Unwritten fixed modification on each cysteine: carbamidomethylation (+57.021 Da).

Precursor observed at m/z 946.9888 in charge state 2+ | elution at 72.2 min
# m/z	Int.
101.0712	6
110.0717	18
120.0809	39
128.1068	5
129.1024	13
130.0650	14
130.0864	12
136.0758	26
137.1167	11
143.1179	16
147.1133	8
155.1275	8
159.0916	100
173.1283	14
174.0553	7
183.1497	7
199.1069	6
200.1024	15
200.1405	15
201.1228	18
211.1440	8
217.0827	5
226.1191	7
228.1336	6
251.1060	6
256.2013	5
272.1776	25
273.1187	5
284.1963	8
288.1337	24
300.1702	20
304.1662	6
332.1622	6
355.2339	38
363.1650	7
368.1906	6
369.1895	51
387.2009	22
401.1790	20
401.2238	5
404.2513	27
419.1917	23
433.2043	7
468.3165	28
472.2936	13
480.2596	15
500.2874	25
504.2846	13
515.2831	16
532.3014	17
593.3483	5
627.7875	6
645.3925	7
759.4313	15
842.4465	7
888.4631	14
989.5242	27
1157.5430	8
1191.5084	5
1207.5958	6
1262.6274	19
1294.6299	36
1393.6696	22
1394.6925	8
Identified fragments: 147.1133: y1 +K, 404.2513: y4 +GSI, 532.3014: y5 +Q, 645.3925: y6 +I, 759.4313: y7 +N, 888.4631: y8 +E, 989.5242: y9 +T, 1207.5958: y10 +W(+31.99), 1294.6299: y11 +S, 1393.6696: y12 +V, 201.1228: b2 +VT, 387.2009: b3 +W, 500.2874: b4 +L, 129.1024: y1-H2O, 130.0864: y1-NH3, 515.2831: y5-NH3, 369.1895: b3-H2O, 173.1283: a2, 472.2936: a4, 200.1405: int NI-CO, 228.1336: int NI, 272.1776: int WL-CO, 273.1187: int QGS, 288.1337: int TW, 300.1702: int WL, 101.0712: imm. Q, 159.0916: imm. W
Candidates, best first:
1) VTWLVSW(+31.99)TENIQGSIK (strong)
Elemental formula: C86H133N21O27
Mass error: -2.6 ppm
Explained intensity: 56%
Neutral mass: 1891.963 Da
Stretches of unproven order: V1-T2, G13-I15

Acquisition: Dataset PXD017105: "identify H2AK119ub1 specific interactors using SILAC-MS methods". The sample originates from Homo sapiens. Protease used: trypsin. For these measurements the instrument was Q Exactive and fragmentation was done by HCD.